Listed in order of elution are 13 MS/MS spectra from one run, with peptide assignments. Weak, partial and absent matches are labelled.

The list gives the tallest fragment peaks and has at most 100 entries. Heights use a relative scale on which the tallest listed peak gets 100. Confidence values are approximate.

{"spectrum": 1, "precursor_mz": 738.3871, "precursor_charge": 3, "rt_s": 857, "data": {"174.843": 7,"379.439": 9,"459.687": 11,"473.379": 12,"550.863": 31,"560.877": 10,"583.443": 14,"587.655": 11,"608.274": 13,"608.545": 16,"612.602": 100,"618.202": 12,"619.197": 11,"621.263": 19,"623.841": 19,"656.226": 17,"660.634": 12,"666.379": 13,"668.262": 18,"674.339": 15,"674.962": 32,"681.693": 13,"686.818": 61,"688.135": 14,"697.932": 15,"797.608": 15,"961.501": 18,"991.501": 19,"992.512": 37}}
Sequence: no confident match

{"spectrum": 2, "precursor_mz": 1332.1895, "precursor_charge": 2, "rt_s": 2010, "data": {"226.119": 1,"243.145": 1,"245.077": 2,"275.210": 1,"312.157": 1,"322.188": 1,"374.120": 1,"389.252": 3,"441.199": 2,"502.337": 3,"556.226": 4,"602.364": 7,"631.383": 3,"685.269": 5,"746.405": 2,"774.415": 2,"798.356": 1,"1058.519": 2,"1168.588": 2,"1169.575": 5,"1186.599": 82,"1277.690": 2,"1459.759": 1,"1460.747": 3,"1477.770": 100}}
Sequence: unknown

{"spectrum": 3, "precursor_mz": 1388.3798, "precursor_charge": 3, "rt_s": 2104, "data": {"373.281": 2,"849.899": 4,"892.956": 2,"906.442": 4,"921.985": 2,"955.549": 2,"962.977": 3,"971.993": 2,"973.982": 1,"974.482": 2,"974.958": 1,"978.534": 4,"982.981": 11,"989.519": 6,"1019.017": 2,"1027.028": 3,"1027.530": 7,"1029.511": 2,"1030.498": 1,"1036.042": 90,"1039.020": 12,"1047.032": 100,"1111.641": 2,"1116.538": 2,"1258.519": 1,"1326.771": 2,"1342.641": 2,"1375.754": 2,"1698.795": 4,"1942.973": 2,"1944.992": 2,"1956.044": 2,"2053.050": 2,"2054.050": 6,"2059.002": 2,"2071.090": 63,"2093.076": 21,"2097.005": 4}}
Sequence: not identified

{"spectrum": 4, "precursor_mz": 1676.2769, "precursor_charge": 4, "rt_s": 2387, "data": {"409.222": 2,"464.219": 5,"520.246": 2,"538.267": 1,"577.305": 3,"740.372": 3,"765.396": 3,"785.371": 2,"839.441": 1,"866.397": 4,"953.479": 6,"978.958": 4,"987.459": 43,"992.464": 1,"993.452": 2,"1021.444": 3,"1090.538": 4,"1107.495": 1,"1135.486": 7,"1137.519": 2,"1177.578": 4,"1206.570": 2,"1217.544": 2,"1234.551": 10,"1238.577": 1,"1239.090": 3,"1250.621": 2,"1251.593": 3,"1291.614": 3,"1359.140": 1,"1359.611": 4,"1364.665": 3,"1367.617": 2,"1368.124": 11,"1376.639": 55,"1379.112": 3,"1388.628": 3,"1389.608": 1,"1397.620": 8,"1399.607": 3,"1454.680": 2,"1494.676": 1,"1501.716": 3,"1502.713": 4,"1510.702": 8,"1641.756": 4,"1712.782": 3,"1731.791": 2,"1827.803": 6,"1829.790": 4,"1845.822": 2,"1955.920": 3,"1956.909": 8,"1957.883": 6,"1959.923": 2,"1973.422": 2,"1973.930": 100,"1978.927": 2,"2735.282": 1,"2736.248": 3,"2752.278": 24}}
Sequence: unassigned

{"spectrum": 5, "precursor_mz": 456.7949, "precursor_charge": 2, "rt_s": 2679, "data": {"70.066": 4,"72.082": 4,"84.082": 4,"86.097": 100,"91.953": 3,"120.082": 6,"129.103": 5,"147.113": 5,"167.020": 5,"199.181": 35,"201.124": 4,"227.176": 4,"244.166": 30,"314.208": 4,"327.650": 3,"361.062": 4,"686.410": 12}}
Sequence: LLSILEPK
Reliability: low, 55%
Competing matches: LLDTIIPK - very low, 10%
Fragment matches for the leading candidate:
86.097 → Imm-L/I
199.181 → a_2
244.166 → y_2
686.410 → y_6
129.103 → y_1-18
147.113 → y_1
84.082 → Imm-K-17
227.176 → b_2
201.124 → int. LS
314.208 → b_3
70.066 → Imm-P

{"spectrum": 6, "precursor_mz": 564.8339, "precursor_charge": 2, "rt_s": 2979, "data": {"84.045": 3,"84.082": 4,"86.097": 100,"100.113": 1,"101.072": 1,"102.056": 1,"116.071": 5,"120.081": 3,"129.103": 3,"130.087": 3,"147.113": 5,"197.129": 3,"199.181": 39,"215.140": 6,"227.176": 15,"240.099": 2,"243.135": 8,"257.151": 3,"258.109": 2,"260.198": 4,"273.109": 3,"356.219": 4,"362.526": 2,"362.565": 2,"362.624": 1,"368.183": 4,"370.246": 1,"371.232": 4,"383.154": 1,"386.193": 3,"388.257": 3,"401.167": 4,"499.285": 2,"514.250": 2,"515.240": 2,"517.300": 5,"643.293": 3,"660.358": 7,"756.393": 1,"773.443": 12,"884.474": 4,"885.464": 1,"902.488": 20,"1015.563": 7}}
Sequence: none found

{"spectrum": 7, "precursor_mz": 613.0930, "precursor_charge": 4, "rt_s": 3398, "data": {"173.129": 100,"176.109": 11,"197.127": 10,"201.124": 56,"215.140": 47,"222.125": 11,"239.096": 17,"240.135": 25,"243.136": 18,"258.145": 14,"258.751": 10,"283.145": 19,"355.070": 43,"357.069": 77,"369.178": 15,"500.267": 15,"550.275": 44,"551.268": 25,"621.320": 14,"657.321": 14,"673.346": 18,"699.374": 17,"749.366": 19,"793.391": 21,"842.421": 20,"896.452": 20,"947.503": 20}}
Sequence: no confident match

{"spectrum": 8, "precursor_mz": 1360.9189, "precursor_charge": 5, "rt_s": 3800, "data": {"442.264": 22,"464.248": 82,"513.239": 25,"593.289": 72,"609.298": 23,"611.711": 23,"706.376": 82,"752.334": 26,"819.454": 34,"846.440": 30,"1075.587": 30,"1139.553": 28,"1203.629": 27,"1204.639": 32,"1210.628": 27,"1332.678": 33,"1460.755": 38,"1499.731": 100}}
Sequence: no confident match

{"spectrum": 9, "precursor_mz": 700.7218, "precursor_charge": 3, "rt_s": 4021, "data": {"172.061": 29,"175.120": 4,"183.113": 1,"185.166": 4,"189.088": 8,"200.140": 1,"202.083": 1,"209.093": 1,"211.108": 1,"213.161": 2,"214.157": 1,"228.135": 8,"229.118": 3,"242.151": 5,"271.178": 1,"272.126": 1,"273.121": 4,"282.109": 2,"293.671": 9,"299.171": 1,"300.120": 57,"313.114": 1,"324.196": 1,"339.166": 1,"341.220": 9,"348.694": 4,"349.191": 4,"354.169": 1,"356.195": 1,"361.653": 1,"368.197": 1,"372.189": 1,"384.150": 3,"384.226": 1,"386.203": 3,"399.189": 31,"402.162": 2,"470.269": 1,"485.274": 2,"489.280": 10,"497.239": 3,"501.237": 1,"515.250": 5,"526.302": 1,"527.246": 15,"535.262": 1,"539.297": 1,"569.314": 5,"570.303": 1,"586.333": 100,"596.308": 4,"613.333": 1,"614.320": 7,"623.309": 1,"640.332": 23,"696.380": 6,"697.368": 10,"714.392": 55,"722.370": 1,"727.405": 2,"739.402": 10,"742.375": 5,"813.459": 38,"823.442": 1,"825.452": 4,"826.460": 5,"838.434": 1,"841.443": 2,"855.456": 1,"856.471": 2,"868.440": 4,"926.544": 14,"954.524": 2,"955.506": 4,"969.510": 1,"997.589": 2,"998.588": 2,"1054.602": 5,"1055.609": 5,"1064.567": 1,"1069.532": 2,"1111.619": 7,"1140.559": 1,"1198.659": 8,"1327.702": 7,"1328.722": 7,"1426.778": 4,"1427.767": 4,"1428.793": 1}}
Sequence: no peptide assigned

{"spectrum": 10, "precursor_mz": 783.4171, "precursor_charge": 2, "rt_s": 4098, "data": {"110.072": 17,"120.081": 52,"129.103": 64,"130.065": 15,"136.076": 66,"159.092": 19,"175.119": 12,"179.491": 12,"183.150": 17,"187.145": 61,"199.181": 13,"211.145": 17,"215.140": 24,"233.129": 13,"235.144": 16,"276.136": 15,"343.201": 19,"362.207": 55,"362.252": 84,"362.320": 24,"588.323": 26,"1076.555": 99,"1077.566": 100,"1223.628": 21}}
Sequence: TIQFPYLDQWVR
Reliability: high, 90%
Competing matches: none close
Fragment matches:
1077.566 → y_8 iso1
1076.555 → y_8
136.076 → Imm-Y
187.145 → a_2
120.081 → Imm-F
588.323 → y_4
215.140 → b_2
1223.628 → y_9
159.092 → Imm-W
343.201 → b_3
276.136 → int. QF
175.119 → y_1

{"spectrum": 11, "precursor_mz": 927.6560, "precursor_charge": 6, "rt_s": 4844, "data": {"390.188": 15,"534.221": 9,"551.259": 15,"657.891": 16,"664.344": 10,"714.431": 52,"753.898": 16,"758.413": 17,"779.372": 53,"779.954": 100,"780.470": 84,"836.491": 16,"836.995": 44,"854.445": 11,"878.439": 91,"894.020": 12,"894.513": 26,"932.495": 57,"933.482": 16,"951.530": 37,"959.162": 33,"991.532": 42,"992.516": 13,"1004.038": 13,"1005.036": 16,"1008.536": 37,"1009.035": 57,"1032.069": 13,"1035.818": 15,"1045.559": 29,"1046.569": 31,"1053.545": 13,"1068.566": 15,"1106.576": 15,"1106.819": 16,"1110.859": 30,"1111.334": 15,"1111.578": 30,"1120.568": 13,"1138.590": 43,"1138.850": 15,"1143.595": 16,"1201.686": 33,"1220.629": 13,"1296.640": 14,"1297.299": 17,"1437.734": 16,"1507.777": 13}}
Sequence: unassigned

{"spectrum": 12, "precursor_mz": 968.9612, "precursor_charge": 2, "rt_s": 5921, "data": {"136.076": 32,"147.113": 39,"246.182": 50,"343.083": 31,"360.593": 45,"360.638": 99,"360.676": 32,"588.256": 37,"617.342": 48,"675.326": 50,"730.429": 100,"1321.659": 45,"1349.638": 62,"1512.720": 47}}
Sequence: no confident match

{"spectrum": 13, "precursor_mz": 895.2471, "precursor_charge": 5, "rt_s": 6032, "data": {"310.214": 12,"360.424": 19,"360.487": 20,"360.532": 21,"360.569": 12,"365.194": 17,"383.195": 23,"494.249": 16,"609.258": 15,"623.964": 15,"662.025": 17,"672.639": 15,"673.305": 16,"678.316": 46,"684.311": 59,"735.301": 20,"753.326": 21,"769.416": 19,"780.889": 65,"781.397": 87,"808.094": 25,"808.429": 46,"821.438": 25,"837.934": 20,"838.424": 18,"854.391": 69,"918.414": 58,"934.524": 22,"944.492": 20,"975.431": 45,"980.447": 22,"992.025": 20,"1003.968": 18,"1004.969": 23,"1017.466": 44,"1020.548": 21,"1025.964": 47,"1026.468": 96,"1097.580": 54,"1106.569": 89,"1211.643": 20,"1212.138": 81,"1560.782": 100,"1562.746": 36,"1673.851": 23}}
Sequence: unidentified

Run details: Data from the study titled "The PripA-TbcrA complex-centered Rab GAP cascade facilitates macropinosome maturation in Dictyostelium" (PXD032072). The sample was obtained from Dictyostelium discoideum. Protein cleavage by trypsin. Peptides were fragmented with HCD and the spectra were recorded on Q Exactive.